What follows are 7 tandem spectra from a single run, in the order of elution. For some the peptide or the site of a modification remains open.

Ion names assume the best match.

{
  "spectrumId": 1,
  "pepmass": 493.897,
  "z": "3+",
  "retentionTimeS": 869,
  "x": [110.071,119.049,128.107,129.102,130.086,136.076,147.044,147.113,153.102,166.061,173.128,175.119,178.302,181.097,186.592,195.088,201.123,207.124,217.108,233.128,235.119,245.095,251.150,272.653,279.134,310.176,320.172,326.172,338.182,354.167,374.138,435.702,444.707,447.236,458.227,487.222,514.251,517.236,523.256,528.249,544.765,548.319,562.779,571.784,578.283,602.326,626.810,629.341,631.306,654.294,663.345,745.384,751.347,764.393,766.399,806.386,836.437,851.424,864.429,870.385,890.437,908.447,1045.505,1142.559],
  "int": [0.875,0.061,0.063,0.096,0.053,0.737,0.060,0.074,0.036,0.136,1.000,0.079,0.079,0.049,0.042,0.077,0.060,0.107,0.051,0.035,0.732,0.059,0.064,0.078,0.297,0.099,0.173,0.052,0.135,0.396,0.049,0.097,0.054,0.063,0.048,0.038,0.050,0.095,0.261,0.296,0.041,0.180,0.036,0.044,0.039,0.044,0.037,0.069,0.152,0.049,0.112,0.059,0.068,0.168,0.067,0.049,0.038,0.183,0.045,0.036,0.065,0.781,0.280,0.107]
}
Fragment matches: nothing assigned
Candidates, best first: not identified

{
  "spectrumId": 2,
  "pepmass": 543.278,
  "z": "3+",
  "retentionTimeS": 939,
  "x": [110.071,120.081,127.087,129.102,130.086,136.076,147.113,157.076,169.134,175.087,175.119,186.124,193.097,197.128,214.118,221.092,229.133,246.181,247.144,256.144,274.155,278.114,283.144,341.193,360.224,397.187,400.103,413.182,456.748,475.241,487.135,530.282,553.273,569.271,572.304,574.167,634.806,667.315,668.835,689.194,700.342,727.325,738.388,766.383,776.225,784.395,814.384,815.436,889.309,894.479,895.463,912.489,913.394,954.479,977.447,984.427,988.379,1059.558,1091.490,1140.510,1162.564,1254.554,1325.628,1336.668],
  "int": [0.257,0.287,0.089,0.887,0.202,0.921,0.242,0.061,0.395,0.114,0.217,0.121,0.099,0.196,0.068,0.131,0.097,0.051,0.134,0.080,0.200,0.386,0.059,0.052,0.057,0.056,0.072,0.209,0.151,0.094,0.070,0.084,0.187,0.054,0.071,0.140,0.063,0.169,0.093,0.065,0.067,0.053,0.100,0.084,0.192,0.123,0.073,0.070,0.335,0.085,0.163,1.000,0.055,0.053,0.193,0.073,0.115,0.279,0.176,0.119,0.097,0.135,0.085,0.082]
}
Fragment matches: nothing assigned
Candidates, best first: no confident match

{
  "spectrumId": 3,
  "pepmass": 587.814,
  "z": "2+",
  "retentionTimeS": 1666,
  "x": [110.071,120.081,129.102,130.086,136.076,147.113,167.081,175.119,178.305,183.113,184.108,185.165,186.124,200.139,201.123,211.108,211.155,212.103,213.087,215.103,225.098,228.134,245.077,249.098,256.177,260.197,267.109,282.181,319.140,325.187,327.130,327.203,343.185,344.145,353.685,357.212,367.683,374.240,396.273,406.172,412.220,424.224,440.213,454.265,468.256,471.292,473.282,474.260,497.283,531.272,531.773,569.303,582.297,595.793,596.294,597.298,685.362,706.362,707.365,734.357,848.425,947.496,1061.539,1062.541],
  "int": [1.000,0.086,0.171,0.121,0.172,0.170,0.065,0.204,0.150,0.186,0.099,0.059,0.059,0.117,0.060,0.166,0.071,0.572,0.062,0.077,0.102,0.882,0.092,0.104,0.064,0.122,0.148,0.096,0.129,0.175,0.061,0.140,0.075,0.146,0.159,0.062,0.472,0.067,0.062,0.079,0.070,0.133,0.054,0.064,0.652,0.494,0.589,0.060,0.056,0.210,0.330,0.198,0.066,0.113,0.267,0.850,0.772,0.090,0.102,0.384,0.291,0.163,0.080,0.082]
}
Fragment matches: 175.119 y1+, 473.282 y5+, 685.362 y7+, 343.185 y7++, 848.425 y8+, 947.496 y9+, 1061.539 y10+, 531.272 y10++, 228.134 b2+, 327.203 b3+, 211.108 b2-NH3+, 569.303 b5-H2O+, 200.139 a2+, 327.130 internal-PDGG, 440.213 internal-PDGGI, 136.076 Imm-Y, 1062.541 y10+ M+1
Candidates, best first:
* LNVYPDGGIAR [high]
Elemental formula: C52H83N15O16
Intensity explained: 33%
Bond coverage: 6 of 10
Order not fixed by the main ion series: P5-D6, G7-A10
Another precursor seems to contribute: RVPDEHIVDEVPNIK (3+, m/z 587.32): 147.113 y1+, 256.177 b2+, 260.197 y2+, 374.240 y3+, 468.256 b4+, 471.292 y4+, 597.298 b5+, 734.357 b6+

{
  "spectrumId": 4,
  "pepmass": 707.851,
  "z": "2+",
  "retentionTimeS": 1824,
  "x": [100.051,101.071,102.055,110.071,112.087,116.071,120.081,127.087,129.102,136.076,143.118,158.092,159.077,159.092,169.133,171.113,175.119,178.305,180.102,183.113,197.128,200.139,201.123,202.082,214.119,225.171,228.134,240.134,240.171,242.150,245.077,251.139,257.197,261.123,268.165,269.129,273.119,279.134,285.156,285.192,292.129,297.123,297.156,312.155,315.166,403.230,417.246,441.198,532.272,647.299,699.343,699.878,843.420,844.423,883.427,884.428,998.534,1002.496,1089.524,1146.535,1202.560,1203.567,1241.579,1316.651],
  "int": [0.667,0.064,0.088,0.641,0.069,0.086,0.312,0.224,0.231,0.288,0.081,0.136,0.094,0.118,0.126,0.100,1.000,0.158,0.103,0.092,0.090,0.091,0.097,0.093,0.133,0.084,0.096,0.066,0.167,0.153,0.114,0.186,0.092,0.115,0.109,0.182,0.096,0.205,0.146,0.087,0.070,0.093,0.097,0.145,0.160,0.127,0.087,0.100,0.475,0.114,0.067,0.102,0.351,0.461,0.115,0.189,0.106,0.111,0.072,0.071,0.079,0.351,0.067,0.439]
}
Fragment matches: nothing assigned
Candidates, best first: unidentified

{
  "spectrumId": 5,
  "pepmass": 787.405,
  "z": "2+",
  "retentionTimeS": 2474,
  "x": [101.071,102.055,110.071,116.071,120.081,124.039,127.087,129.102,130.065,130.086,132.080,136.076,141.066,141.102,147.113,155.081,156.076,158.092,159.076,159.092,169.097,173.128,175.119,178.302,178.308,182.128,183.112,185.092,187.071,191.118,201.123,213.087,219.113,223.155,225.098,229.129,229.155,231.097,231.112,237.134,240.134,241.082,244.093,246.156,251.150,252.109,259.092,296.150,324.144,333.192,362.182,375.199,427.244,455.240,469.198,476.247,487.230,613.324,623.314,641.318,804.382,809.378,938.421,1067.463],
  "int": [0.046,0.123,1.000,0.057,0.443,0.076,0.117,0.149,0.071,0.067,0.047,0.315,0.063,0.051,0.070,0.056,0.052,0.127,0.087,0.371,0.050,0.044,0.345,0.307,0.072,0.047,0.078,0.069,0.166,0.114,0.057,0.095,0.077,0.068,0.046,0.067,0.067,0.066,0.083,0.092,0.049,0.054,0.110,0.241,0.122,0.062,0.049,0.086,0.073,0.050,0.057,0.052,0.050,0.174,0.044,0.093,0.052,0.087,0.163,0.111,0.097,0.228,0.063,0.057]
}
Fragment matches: nothing assigned
Candidates, best first: no peptide assigned
Seems to contain ions of: AFVHWYVGEGM[+15.9949]EEGEFTEAR (3+, m/z 787.35): 175.119 y1+, 219.113 b2+, 246.156 y2+, 375.199 y3+, 455.240 b4+, 476.247 y4+, 623.314 y5+, 641.318 b5+, 804.382 b6+, 809.378 y7+, 938.421 y8+, 1067.463 y9+

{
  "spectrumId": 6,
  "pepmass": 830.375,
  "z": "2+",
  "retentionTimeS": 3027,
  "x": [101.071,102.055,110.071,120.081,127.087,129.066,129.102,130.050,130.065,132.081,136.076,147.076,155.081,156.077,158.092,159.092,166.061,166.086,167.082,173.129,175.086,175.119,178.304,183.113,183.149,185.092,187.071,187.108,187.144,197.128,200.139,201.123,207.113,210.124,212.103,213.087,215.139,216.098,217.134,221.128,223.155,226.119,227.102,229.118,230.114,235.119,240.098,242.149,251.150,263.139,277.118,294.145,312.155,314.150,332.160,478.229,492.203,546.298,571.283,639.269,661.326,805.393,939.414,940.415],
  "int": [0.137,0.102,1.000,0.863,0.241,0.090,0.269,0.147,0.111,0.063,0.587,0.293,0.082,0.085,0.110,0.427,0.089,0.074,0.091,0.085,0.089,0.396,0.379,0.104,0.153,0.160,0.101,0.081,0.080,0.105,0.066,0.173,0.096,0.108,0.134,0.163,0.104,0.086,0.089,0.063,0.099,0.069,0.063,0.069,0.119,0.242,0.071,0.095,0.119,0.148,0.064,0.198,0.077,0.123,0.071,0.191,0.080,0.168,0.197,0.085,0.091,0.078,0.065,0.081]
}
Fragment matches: nothing assigned
Candidates, best first: none found

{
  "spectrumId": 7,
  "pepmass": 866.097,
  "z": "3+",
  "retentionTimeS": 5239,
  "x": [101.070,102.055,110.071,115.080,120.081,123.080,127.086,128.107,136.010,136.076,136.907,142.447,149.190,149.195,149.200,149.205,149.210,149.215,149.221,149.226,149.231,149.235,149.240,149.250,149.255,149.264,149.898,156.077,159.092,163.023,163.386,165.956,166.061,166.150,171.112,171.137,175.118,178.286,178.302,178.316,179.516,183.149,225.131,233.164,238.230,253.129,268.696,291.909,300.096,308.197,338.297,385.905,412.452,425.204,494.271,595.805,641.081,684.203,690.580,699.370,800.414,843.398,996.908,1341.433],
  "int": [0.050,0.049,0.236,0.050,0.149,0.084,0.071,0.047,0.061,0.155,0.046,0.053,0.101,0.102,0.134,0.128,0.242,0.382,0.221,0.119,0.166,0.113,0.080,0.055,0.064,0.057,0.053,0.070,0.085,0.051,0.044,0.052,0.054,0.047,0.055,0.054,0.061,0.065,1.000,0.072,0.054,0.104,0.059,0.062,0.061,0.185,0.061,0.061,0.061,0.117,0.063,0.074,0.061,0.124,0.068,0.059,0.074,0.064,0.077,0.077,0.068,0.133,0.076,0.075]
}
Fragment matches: nothing assigned
Candidates, best first: unidentified

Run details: The biological material was derived from Scylla paramamosain. Proteins were subjected to digestion with trypsin. Spectra were recorded on Orbitrap Fusion Lumos using HCD fragmentation.